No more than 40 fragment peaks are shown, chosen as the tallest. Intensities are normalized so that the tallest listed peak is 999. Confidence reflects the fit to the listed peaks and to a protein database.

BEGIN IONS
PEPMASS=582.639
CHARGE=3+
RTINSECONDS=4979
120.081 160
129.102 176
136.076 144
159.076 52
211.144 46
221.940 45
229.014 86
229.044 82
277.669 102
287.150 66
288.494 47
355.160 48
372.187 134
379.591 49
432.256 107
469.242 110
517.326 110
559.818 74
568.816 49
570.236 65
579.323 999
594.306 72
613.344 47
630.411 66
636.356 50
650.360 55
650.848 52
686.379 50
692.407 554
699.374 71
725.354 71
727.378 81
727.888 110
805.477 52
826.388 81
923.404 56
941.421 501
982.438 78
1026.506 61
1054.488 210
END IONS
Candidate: KENPIEDDLIFRVGT, 99%
Mods: none
Intensity explained: 64%
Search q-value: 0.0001
Protein match: Tripartite motif-containing protein 2 (TRIM2, Q9C040)
Residues: 464-478
Explained peaks: imm. F 120.081 | y2-18 159.076 | int PI 211.144 | b3-17 355.160 | b3 372.187 | y4 432.256 | b4 469.242 | int PIEDD 570.236 | y5 579.323 | y6 692.407 | b12-17^2 727.378 | b7 826.388 | b8-18 923.404 | b8 941.421 | a9 1026.506 | b9 1054.488

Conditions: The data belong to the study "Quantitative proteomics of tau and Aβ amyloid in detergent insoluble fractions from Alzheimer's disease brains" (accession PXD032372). Sample species: Homo sapiens. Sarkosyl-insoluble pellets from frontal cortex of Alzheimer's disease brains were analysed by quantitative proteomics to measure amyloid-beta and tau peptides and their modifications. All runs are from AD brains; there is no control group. Sample details: material: frontal cortex; clinical group: Alzheimer's disease. The sample was digested using Lys-N. Setup: Orbitrap Eclipse, HCD.